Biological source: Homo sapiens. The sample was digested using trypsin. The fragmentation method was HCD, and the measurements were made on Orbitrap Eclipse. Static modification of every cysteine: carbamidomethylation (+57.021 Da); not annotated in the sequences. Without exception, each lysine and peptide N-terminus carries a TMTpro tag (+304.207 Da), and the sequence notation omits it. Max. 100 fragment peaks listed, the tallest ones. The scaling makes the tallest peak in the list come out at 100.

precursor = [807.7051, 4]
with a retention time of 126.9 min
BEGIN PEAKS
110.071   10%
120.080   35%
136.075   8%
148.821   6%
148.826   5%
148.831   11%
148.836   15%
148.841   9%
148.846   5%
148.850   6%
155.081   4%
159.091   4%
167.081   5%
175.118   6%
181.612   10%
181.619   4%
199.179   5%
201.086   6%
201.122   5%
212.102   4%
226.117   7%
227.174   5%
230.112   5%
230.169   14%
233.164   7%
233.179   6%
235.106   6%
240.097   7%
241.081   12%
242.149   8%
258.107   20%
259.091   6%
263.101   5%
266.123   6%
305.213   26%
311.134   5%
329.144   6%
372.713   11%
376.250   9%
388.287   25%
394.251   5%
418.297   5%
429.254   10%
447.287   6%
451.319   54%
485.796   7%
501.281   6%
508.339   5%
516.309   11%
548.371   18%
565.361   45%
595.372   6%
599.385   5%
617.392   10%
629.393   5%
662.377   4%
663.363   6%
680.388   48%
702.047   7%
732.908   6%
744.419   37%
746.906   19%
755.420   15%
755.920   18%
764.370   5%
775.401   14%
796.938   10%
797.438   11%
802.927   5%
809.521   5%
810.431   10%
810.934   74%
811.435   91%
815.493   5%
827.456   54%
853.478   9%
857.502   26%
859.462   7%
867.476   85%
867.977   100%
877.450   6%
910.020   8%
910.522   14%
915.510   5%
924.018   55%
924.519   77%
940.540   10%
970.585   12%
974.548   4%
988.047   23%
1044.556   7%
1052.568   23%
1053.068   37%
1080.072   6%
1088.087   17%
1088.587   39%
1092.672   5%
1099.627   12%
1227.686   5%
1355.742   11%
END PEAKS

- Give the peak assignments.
  b12++ iso1 867.98, b11++ iso1 811.44, b12++ 867.48, b13++ iso1 924.52, b11++ 810.93, b13++ 924.02, y1+ 451.32, y4+ 827.46, y3+ 680.39, y2+ 565.36, b16++ iso1 1088.59, b15++ iso1 1053.07, b4+ 744.42, imm(F) 120.08, b5+ 857.50, intact tag 305.21, b15++ 1052.57, b14++ 988.05, EQ internal 258.11, b10++ 746.91, b16++ 1088.09, b6+ 970.59, b7+ 1099.63, b9+ 1355.74, b2+ 516.31, y5+ 940.54, y4-NH3+ 810.43, imm(H) 110.07, QL internal 242.15, EQ-H2O internal 240.10, y3-NH3+ 663.36, QH internal 266.12, QEA internal 329.14, EA internal 201.09, FD-CO internal 235.11, QEA-H2O internal 311.13, b8+ 1227.69, FD internal 263.10, EQ-CO internal 230.11, b13-NH3++ 915.51, LL internal 227.17, b3+ 629.39, LL-CO internal 199.18, y3-H2O+ 662.38

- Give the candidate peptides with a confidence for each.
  {"PNLDLLEQQHQLIQEALIFDNK": "99%"}

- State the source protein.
  Alpha-actinin-4 (ACTN4, O43707), residues 702 to 723.

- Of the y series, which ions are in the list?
  y1, y2, y3, y4 and y5.

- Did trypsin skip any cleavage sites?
  None present.

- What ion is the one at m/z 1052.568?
  You are looking at b15++ at m/z 1052.568, which corresponds to the first 15 residues (PNLDLLEQQHQLIQE), charge 2+.